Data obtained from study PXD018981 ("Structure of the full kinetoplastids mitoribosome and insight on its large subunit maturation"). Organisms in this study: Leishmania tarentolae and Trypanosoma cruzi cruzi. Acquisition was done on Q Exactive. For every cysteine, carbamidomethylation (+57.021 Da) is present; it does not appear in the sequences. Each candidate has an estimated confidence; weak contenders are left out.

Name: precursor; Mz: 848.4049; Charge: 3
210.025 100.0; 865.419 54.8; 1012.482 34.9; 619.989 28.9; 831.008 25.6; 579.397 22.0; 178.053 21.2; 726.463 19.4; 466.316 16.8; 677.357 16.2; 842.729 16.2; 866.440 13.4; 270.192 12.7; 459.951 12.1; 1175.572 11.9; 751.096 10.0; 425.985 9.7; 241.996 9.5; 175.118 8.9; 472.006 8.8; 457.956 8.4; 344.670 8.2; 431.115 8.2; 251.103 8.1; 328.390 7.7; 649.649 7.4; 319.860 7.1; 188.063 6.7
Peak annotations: none made
Proposed peptides: not identified
Precursor neutral mass: 2542.193 Da